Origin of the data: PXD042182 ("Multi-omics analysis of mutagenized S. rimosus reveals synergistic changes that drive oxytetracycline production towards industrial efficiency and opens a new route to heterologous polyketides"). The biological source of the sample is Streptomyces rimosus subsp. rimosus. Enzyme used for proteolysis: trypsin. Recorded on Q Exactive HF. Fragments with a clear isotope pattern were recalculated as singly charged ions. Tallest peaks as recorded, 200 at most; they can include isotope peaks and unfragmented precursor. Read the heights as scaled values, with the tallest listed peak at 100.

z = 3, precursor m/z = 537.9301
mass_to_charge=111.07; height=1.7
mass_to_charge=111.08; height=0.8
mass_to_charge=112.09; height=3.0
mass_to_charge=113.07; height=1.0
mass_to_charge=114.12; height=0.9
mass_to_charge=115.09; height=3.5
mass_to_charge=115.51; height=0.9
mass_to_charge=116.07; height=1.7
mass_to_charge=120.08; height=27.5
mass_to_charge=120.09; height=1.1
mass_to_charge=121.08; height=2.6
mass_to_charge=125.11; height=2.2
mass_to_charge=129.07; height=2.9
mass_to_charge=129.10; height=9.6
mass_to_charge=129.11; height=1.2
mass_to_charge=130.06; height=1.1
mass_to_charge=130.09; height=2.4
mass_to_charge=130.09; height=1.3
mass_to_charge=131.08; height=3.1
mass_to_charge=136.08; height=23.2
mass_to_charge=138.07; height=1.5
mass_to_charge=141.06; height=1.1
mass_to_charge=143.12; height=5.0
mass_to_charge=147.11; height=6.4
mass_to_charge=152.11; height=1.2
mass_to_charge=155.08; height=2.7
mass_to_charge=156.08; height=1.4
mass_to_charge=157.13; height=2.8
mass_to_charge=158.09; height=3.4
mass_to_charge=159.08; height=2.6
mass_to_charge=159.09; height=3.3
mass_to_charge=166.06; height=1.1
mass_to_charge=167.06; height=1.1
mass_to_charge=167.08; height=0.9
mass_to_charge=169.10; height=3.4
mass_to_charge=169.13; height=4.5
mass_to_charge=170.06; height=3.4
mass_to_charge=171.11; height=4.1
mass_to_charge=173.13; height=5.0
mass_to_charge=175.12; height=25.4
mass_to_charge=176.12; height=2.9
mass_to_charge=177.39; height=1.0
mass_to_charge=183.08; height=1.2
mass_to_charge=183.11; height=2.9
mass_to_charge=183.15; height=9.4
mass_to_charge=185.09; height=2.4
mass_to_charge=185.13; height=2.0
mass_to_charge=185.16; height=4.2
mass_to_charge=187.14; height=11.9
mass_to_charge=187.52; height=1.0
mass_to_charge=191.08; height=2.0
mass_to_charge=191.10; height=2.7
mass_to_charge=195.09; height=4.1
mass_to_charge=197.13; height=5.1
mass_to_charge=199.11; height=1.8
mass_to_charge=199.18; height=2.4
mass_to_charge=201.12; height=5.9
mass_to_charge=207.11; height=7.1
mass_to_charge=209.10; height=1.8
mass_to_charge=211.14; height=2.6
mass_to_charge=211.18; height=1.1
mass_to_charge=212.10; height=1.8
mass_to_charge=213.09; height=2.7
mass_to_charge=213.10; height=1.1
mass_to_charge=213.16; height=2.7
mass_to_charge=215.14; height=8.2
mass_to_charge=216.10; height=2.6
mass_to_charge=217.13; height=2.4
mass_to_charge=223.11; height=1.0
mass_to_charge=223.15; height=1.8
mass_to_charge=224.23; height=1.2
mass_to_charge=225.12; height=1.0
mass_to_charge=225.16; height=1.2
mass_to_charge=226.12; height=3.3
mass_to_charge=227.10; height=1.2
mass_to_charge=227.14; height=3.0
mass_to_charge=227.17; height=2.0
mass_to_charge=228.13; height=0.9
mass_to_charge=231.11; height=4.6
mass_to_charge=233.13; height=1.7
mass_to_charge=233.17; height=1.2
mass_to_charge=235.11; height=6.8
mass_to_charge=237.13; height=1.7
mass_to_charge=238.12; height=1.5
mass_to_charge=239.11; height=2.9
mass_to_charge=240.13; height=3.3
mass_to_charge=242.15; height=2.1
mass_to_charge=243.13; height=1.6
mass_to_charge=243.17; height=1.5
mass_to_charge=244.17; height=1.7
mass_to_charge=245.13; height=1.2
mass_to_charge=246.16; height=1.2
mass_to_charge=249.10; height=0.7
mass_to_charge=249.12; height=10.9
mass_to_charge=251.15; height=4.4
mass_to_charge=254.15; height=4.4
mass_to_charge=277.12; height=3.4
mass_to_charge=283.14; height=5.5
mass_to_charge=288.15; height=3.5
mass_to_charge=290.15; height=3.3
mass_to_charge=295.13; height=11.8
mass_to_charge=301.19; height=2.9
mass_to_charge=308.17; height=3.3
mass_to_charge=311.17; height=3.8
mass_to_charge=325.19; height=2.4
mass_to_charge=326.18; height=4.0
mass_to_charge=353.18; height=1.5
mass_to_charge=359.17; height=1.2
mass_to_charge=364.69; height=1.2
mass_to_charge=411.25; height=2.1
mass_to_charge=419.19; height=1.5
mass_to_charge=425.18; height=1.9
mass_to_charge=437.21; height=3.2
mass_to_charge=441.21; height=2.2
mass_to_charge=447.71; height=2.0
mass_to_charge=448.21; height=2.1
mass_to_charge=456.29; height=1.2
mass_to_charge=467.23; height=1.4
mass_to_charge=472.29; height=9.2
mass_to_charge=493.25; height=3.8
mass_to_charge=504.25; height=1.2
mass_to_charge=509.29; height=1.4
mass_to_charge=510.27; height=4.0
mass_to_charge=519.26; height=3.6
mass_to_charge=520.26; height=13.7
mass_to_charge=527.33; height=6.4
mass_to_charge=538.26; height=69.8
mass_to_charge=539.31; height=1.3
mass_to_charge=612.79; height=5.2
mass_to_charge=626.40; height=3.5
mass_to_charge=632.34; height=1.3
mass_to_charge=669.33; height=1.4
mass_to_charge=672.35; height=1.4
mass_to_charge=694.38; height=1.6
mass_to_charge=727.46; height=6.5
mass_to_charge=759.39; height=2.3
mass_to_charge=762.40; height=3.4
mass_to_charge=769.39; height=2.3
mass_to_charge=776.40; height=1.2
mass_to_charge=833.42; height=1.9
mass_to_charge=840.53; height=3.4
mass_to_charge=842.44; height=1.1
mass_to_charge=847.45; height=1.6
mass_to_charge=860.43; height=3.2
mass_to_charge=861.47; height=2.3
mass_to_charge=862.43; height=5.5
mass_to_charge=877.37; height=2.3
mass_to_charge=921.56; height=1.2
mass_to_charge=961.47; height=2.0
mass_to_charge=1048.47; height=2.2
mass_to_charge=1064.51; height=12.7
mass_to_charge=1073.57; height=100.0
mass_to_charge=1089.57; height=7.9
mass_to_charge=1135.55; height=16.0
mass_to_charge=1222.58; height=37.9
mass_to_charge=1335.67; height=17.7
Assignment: EFLSAGLGFDREDR
Certainty: 99%
Molecular formula: C70H106N20O24 | Explained intensity: 24% | Protein match: Adenylyl-sulfate kinase (sat/cysC, A0ABY3YXN9) | Residues whose order the peaks leave open: E1-F2, G8-D10
Peak labels: imm. R-NH3 112.09; imm. F 120.08; imm. F M+1 121.08; y1-NH3 158.09; y1 175.12; y1 M+1 176.12; internal-SAG 216.10; internal-AGL 242.15; a2 249.12; b2 277.12; y4 2+ 288.15; y2 290.15; y3 419.19; y7 2+ 447.71; y7 2+ M+1 448.21; y8 2+ 504.25; y7-NH3 877.37; y9 1064.51; y10 1135.55; y11 1222.58; y12 1335.67